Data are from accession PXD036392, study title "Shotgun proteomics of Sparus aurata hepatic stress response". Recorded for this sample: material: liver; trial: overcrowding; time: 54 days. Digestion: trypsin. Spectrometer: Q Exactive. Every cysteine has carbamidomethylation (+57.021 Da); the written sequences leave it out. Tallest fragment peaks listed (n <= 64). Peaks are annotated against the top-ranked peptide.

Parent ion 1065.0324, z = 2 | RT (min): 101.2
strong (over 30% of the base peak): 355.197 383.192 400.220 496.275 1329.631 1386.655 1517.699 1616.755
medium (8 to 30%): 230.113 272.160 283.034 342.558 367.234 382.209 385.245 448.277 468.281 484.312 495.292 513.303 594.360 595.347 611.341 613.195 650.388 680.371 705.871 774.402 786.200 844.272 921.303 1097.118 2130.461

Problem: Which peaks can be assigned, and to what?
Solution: 1386.66 y12; 1517.70 y13; 383.19 b4-NH3; 496.28 b5-NH3; 400.22 b4; 1616.76 y14; 1329.63 y11; 495.29 b5-H2O; 513.30 b5; 774.40 y6; 385.25 int TGLL; 272.16 int TGL; 594.36 b6-H2O; 595.35 b6-NH3; 382.21 b4-H2O; 448.28 y4; 611.34 y5; 230.11 b2

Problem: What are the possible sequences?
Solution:
1. QTGLLVMGPENSQYYTTVK 99%

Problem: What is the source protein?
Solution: Peroxisomal sarcosine oxidase (PIPOX, A0A671X410), residues 89 to 107.

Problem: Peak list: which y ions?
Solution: y4, y5, y6, y11, y12, y13 and y14.

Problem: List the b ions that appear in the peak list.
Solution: b2, b4 and b5.

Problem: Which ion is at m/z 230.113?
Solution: m/z 230.113 is identified as b2, representing the first 2 residues (QT), charge 1+.